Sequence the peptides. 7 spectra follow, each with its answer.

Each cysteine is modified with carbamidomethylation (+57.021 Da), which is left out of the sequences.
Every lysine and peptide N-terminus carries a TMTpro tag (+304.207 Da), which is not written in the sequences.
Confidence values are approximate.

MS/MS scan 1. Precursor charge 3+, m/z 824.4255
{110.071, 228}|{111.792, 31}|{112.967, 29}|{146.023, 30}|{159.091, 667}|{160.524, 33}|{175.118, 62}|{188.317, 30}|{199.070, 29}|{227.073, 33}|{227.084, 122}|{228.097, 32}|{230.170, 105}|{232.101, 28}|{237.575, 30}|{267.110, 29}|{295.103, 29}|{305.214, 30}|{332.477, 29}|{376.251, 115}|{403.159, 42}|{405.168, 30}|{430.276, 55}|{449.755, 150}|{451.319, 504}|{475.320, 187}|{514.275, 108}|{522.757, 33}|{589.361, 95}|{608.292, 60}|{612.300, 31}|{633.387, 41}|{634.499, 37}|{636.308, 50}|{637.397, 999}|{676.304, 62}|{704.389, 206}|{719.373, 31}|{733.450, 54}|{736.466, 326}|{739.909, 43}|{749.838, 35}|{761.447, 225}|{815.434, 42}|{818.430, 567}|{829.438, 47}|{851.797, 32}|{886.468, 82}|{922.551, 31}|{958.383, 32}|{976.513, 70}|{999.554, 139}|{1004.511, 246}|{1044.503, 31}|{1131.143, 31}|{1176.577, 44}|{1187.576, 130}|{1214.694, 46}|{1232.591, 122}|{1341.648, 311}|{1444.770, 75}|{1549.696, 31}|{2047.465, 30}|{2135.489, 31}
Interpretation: AVNDNWGNGTSEWVWK
Reliability: 0.99
Not ruled out: none found
Assignments: 159.091 = imm. W; 305.214 = intact tag; 376.251 = b1; 403.159 = int(SEW); 451.319 = y1; 475.320 = b2; 589.361 = b3; 637.397 = y2; 704.389 = b4; 736.466 = y3; 818.430 = b5; 922.551 = y4; 976.513 = a6; 1004.511 = b6; 1044.503 = b7-NH3; 1232.591 = b9

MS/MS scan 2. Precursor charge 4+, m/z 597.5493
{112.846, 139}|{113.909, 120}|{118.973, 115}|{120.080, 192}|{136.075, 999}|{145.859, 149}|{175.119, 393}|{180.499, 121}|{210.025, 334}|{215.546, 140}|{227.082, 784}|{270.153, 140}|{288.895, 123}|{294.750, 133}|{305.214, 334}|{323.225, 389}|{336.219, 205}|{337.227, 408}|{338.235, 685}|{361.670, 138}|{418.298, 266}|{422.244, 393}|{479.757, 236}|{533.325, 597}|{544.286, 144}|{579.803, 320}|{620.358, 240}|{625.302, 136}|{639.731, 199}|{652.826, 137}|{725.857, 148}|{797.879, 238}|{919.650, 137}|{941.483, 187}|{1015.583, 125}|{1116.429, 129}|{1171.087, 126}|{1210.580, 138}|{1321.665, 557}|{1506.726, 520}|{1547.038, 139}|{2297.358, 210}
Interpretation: LDSSSSGEYAQDVANDIRR
Reliability: 0.90
Not ruled out: none found
Assignments: 136.075 = imm. Y; 175.119 = y1; 305.214 = intact tag; 418.298 = b1; 422.244 = y7^2; 479.757 = y8^2; 533.325 = b2; 620.358 = b3; 941.483 = y8-NH3; 1506.726 = y13

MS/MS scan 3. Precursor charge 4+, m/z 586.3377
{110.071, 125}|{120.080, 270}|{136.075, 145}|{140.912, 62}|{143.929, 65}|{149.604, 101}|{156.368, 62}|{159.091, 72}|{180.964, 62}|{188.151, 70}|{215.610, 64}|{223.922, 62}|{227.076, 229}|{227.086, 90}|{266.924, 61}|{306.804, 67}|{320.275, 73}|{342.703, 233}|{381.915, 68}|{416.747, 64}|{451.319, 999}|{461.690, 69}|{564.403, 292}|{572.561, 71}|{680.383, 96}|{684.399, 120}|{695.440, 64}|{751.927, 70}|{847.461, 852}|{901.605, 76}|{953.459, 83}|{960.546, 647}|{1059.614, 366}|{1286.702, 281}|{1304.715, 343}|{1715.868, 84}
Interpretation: LEHYIVSTGLTEMIK
Reliability: 0.99
Not ruled out: none found
Assignments: 110.071 = imm. H; 136.075 = imm. Y; 342.703 = b3^2; 451.319 = y1; 564.403 = y2; 684.399 = b3; 695.440 = y3; 847.461 = b4; 960.546 = b5; 1059.614 = b6; 1286.702 = b9-H2O; 1304.715 = b9

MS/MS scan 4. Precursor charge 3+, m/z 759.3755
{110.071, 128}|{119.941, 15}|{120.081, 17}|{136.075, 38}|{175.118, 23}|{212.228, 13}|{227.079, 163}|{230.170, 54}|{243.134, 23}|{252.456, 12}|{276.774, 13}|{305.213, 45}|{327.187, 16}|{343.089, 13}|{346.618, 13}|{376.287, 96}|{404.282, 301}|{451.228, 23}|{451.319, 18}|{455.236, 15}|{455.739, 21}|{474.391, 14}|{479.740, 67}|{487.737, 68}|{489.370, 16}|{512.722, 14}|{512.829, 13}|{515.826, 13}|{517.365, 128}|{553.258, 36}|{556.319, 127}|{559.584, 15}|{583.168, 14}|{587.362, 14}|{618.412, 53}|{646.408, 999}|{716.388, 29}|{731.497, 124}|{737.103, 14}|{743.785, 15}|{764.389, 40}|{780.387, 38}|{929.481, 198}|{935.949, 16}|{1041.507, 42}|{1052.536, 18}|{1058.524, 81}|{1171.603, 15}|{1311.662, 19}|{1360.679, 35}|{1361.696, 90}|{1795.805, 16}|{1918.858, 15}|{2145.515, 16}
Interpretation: MAEQHGM(+15.99)IEPFEPGQVR
Reliability: 0.90
Not ruled out: M(+15.99)AEQHGMIEPFEPGQVR, 0.10
The peaks do not settle the modification site.
Assignments for the first candidate: 110.071 = imm. H; 120.081 = imm. F; 175.118 = y1; 305.213 = intact tag; 451.228 = b5^2; 479.740 = b6^2; 553.258 = b7^2; 556.319 = y5; 764.389 = b4; 929.481 = y8; 1041.507 = b7-CH4SO; 1058.524 = y9; 1171.603 = y10; 1311.662 = y12-CH4SO

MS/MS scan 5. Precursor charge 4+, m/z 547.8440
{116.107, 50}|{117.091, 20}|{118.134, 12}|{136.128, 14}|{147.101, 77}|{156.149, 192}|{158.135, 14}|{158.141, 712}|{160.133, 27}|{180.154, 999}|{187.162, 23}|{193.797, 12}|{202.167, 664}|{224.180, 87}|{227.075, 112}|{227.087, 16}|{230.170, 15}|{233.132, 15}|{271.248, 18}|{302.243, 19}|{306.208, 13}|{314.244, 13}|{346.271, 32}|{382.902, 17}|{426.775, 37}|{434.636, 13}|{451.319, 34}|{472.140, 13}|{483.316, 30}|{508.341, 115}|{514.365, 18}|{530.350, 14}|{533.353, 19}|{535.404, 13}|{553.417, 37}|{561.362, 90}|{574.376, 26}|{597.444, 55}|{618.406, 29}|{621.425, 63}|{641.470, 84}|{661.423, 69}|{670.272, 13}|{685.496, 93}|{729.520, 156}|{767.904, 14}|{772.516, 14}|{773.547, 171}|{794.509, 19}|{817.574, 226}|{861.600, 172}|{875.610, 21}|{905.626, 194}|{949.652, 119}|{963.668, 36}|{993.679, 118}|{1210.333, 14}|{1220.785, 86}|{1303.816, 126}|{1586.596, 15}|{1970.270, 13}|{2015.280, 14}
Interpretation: DKIVGVTVM(+15.99)LGK
Reliability: 0.90
Not ruled out: none found
Assignments: 426.775 = b2^2; 451.319 = y1; 483.316 = b3^2; 508.341 = y2; 561.362 = b5^2; 621.425 = y3; 661.423 = b7^2; 1220.785 = b6; 1303.816 = b7-H2O

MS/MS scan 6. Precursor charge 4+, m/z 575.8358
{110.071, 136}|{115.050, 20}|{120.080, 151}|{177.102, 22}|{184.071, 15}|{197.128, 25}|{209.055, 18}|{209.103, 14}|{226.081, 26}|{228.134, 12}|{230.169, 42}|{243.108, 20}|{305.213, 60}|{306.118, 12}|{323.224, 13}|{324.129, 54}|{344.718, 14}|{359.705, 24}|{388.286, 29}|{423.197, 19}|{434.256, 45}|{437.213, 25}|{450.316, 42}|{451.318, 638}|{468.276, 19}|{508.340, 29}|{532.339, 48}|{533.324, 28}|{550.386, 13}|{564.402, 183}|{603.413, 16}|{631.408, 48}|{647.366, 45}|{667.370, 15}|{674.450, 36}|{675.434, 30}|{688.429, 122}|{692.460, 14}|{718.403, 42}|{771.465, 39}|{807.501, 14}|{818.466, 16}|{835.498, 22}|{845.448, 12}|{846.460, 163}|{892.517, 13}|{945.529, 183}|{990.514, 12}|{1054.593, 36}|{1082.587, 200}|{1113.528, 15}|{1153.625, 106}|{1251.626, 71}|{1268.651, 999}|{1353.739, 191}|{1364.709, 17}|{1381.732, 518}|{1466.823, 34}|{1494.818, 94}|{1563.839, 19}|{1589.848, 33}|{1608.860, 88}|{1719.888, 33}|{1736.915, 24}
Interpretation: EVNAQVHADLLNQLK
Reliability: 0.99
Not ruled out: none found
Assignments: 110.071 = imm. H; 209.103 = int(HA); 228.134 = int(QV); 243.108 = int(NQ); 305.213 = intact tag; 324.129 = int(HAD); 423.197 = int(VHAD); 434.256 = b1; 437.213 = int(HADL); 451.318 = y1; 533.324 = b2; 564.402 = y2; 647.366 = b3; 674.450 = y3-H2O; 675.434 = y3-NH3; 692.460 = y3; 718.403 = b4; 818.466 = a5; 846.460 = b5; 945.529 = b6; 1054.593 = a7; 1082.587 = b7; 1153.625 = b8; 1251.626 = b9-NH3; 1268.651 = b9; 1353.739 = a10; 1364.709 = b10-NH3; 1381.732 = b10; 1466.823 = a11; 1494.818 = b11; 1608.860 = b12; 1719.888 = b13-NH3; 1736.915 = b13

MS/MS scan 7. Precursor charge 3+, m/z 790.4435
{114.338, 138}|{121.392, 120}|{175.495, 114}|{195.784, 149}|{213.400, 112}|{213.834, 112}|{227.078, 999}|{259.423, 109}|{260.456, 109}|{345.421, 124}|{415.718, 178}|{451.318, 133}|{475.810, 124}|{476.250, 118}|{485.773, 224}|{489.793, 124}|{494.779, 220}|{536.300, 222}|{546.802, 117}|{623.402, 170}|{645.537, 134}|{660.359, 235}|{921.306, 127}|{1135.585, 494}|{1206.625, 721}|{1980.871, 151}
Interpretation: AGLHGFTM(+15.99)ALAQEVATK
Reliability: 0.90
Not ruled out: none found
Assignments: 451.318 = y1; 485.773 = b7-H2O^2; 494.779 = b7^2; 623.402 = y3; 660.359 = b10^2; 1135.585 = b8; 1206.625 = b9

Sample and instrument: The sample was digested using trypsin. The experiment used Orbitrap Exploris 480 as its mass spectrometer. Charge deconvolution was applied to those fragments whose charge was readable.